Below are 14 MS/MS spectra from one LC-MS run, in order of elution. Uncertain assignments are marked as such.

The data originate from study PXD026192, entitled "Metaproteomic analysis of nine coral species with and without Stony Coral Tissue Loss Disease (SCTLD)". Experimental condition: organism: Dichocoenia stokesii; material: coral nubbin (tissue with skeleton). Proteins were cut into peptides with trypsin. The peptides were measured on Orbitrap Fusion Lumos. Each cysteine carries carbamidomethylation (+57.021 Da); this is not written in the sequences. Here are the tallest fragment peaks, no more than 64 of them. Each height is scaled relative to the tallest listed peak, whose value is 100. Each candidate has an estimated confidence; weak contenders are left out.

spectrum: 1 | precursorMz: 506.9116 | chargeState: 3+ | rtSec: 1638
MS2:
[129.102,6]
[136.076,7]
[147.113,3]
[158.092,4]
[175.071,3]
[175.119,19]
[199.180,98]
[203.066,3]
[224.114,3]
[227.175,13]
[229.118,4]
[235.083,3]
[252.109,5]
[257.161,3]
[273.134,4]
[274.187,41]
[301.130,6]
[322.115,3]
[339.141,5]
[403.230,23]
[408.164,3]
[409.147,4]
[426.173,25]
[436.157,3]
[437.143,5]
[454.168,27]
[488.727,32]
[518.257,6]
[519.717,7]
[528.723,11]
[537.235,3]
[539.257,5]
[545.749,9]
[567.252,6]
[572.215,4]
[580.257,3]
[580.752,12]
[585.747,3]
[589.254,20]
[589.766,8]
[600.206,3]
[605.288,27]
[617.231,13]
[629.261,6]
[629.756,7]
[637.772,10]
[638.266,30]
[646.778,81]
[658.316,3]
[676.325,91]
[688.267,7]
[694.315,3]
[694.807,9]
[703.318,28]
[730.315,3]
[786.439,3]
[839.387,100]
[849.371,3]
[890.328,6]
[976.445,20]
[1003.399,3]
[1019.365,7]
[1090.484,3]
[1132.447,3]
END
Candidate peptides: unassigned

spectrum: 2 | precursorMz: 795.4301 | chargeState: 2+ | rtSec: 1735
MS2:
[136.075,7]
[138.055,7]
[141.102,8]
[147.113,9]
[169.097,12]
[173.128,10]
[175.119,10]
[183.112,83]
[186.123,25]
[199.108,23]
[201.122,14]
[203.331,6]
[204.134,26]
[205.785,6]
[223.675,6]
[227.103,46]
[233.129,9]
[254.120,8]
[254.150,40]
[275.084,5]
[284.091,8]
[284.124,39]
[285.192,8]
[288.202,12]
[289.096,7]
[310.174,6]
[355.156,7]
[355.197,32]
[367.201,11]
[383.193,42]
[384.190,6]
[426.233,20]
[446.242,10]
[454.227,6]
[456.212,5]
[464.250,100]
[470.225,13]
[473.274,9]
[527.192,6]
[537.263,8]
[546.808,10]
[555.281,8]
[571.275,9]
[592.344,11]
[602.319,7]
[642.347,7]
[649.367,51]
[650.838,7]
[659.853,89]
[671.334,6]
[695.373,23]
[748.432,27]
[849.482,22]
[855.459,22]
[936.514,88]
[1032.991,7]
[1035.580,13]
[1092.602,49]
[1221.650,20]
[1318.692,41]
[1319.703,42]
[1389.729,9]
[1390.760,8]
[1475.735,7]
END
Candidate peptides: unknown

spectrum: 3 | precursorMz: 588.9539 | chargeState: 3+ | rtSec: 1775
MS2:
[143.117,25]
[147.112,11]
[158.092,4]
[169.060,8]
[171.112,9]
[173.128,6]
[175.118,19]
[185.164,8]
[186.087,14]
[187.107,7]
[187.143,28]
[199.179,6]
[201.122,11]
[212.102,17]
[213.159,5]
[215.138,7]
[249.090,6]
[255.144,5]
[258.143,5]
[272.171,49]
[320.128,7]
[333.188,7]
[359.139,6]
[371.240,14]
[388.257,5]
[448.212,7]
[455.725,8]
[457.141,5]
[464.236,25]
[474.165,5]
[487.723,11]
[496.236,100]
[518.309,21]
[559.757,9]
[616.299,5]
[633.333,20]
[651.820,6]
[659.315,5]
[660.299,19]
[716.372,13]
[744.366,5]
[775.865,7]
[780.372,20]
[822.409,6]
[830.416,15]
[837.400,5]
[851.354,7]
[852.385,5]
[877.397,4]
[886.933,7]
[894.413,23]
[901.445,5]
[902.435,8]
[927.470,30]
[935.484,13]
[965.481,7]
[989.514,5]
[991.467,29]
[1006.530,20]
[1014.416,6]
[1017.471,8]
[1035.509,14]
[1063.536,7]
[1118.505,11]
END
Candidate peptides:
#1 TLTM[+15.9949]AITDGGKPDN[+0.9840]TGR (98%)
Assignments: 175.118: y(1), 333.188: y(3), 448.212: y(4), 660.299: y(6), 902.435: y(9), 1017.471: y(10), 1118.505: y(11), 559.757: y(11)++, 616.299: y(12)++, 651.820: y(13)++, 775.865: y(15)++, 215.138: b(2), 659.315: b(13)++, 158.092: y(1)-NH3, 187.143: a(2)

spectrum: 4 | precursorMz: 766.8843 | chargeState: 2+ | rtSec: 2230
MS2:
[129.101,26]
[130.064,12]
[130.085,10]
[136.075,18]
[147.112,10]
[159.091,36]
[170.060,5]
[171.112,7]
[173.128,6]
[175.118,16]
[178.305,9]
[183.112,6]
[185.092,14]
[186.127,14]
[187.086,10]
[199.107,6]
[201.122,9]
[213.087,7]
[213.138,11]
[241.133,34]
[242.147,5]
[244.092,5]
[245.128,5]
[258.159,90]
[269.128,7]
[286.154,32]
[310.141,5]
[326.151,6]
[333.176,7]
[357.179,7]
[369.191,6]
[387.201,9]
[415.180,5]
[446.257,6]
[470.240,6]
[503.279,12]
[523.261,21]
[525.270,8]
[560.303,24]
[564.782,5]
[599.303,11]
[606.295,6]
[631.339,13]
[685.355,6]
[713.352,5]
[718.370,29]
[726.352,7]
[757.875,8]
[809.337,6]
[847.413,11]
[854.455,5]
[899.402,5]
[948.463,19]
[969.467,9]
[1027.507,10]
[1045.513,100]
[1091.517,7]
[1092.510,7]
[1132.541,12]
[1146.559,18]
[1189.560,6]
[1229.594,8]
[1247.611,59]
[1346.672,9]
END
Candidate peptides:
#1 QATVYDKFQFER isolated at M+1 (70%)
#2 anything else (30%)
Assignments: 175.118: y(1), 726.352: y(5), 854.455: y(6), 969.467: y(7), 1132.541: y(8), 286.154: y(2)-H2O, 606.295: b(10)-NH3++, 757.875: p-NH3++, 136.075: immonium Y

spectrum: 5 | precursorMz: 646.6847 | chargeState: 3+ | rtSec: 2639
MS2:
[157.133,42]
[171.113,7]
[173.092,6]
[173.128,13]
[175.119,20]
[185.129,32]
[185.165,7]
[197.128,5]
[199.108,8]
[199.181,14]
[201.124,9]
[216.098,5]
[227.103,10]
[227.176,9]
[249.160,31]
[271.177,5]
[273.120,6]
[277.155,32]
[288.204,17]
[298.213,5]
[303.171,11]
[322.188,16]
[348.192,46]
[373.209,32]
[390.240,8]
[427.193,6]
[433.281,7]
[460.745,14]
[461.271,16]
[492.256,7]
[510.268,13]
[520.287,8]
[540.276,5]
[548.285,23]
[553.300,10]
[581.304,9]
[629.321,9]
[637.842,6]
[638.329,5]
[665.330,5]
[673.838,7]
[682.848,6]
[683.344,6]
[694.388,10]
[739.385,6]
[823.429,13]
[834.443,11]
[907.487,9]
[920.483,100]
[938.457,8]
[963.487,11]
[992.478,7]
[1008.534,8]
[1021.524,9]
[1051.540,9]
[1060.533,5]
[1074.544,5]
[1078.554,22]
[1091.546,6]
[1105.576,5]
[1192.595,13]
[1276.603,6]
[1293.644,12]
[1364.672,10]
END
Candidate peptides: unassigned

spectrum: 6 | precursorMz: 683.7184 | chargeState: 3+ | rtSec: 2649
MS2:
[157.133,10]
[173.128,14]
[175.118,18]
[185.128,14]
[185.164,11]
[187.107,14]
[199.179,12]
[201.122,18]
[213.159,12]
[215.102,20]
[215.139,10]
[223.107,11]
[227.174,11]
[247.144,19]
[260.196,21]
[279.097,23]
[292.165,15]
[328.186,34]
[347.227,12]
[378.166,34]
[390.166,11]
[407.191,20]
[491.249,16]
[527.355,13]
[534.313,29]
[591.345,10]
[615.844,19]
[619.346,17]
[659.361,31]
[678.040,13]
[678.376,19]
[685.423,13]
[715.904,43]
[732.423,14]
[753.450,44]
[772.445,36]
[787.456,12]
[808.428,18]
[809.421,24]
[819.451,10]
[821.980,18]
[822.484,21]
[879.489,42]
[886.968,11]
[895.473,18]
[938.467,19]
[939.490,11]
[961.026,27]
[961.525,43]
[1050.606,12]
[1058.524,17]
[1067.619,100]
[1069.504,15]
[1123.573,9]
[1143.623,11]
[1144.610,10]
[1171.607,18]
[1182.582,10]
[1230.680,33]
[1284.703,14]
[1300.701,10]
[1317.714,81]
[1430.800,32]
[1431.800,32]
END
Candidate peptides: not identified

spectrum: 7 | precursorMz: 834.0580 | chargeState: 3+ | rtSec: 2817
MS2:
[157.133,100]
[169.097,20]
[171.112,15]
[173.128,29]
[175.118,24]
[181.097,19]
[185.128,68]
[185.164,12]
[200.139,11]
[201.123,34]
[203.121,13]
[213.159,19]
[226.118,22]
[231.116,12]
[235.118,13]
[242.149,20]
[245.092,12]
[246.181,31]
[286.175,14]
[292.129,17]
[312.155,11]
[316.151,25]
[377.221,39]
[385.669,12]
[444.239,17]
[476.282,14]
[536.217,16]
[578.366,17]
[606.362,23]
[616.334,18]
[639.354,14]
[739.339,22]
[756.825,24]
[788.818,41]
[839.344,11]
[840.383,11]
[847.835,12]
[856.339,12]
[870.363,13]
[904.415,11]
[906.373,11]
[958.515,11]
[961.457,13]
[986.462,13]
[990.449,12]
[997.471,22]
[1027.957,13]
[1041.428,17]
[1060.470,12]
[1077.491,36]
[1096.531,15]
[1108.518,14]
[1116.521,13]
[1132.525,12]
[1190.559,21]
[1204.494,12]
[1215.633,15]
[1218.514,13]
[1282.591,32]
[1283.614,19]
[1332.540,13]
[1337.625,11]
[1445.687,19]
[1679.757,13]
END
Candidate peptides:
#1 AITPMGTFPHYGEVNEDYVMVK isolated at M+2 (90%)
Assignments: 246.181: y(2), 377.221: y(3), 476.282: y(4), 639.354: y(5), 997.471: y(8), 1096.531: y(9), 1282.591: y(11), 1445.687: y(12), 1679.757: y(14), 840.383: y(14)++, 185.128: b(2), 286.175: b(3), 157.133: a(2)

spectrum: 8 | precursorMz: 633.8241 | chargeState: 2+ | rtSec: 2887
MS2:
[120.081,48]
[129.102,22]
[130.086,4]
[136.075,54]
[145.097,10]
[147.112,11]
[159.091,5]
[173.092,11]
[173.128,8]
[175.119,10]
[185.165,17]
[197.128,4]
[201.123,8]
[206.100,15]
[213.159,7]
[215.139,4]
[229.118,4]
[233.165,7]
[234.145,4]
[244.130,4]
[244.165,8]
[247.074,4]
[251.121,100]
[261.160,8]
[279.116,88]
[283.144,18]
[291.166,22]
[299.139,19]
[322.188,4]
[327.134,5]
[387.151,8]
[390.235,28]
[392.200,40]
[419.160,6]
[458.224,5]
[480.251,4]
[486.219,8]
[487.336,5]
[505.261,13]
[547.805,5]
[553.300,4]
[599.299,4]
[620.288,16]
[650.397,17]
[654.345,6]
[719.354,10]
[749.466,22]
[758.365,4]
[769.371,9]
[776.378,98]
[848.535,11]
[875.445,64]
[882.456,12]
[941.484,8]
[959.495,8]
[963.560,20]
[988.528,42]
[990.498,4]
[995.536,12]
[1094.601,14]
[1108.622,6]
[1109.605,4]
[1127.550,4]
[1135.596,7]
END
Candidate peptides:
#1 MFLVGVDN[+0.9840]VGSK (99%)
Assignments: 147.112: y(1), 234.145: y(2), 291.166: y(3), 390.235: y(4), 505.261: y(5), 620.288: y(6), 719.354: y(7), 776.378: y(8), 875.445: y(9), 988.528: y(10), 1135.596: y(11), 279.116: b(2), 392.200: b(3), 129.102: y(1)-H2O, 130.086: y(1)-NH3, 758.365: y(8)-H2O, 251.121: a(2), 185.165: internal LV-CO, 213.159: internal LV, 233.165: internal FL-CO, 244.130: internal VGS, 261.160: internal FL, 387.151: internal GVDN[+0.9840], 120.081: immonium F

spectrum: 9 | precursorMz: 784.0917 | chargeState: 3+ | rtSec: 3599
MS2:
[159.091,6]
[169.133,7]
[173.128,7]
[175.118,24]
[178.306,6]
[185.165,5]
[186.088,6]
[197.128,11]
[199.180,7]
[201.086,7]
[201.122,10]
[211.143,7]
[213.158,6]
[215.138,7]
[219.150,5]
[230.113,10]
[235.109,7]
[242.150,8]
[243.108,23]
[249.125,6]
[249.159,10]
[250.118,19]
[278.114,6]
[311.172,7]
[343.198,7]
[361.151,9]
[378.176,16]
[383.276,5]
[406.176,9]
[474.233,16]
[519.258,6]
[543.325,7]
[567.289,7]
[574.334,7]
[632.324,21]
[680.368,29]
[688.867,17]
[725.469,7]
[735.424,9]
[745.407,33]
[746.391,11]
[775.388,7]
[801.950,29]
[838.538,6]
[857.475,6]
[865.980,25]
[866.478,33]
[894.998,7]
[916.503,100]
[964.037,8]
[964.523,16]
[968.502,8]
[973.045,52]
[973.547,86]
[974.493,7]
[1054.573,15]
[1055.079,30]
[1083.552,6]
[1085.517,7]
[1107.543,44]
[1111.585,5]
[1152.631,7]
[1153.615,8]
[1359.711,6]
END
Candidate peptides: no peptide assigned

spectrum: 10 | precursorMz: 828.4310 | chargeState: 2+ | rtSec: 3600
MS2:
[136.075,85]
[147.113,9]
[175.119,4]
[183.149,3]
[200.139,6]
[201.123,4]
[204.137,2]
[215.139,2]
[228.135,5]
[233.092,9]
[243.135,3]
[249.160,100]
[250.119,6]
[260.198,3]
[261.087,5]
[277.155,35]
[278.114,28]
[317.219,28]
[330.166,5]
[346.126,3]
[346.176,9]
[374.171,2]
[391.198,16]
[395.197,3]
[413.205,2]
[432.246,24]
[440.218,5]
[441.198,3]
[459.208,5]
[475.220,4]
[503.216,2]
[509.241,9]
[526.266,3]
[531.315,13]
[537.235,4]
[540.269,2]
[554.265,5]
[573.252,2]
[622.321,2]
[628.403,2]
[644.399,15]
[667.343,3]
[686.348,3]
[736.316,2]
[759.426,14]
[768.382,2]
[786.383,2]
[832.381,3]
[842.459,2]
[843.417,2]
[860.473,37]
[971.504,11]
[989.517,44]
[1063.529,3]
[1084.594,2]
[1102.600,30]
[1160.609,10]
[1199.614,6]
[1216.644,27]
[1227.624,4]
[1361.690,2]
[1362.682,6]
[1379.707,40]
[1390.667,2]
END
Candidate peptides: not identified

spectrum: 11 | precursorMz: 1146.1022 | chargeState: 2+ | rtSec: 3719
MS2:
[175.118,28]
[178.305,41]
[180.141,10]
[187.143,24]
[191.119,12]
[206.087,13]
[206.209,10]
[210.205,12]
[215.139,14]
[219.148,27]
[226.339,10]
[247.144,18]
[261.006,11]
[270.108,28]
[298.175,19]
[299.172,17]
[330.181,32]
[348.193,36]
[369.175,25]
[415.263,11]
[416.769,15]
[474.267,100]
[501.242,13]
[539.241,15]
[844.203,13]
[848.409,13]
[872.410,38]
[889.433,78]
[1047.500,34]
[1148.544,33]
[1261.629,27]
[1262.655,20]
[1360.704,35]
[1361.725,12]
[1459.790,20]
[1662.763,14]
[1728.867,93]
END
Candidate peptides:
#1 FITLSPGDVVITGTPPGVGCFR isolated at M+1 (90%)
Assignments: 175.118: y(1), 539.241: y(4), 889.433: y(8), 1047.500: y(10), 1148.544: y(11), 1261.629: y(12), 1360.704: y(13), 1728.867: y(17), 872.410: y(8)-NH3, 187.143: internal IT-CO, 215.139: internal IT, 270.108: internal PGD, 298.175: internal LSP, 369.175: internal PGDV

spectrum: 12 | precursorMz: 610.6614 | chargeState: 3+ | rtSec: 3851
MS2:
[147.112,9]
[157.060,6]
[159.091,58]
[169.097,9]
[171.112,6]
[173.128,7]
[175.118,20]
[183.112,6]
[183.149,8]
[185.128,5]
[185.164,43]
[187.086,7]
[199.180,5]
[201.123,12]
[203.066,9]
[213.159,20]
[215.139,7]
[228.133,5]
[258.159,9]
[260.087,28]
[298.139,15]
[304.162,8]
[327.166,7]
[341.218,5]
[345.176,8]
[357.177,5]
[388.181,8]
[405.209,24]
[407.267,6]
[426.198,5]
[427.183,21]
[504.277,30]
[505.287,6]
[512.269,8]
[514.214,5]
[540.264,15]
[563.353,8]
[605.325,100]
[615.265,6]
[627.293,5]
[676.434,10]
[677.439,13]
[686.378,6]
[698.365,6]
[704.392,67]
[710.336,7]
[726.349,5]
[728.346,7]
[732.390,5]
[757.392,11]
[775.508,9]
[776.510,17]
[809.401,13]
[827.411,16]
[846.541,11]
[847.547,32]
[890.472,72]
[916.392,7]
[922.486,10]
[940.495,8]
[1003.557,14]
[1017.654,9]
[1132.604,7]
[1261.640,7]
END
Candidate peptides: unidentified

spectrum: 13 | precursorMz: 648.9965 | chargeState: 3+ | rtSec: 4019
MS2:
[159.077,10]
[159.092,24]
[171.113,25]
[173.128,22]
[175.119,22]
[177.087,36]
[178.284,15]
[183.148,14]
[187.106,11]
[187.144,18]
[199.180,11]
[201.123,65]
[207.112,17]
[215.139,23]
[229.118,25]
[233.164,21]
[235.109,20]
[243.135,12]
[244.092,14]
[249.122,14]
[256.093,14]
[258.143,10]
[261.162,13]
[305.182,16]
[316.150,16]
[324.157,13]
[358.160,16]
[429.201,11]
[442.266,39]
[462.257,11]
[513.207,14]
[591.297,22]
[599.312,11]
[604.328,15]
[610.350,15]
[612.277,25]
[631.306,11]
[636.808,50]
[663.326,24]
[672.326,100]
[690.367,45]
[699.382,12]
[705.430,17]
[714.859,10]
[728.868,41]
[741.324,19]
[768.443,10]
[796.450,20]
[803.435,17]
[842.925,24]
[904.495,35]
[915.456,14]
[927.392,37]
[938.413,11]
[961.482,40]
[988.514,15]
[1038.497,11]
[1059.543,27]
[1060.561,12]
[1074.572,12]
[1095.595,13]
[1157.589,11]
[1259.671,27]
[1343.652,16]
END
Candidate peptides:
#1 M[+15.9949]HDIVEEGITIVEDISK isolated at M+1 (98%)
Assignments: 462.257: y(4), 591.297: y(5), 690.367: y(6), 803.435: y(7), 904.495: y(8), 513.207: b(4), 612.277: b(5), 741.324: b(6), 927.392: b(8)

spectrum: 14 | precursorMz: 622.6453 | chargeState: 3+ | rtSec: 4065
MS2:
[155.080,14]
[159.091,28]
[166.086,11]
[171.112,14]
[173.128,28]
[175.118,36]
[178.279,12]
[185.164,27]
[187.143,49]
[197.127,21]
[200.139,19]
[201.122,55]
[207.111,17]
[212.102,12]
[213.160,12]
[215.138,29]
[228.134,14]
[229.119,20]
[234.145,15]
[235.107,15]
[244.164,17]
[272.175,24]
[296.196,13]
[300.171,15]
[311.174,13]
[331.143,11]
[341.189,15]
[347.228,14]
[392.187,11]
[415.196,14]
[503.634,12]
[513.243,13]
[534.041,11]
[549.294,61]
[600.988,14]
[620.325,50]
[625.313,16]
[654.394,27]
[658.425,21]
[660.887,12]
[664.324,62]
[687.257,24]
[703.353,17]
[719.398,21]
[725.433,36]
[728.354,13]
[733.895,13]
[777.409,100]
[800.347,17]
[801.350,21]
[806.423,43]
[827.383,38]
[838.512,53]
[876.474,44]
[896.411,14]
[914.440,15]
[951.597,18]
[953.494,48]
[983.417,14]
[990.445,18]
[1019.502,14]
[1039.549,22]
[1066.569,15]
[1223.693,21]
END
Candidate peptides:
#1 QWPGGVMAYVIDSSLSR (90%)
Assignments: 175.118: y(1), 549.294: y(5), 664.324: y(6), 777.409: y(7), 876.474: y(8), 1039.549: y(9), 625.313: b(6), 827.383: b(8), 990.445: b(9), 212.102: internal PGG, 513.243: internal PGGVMA, 159.091: immonium W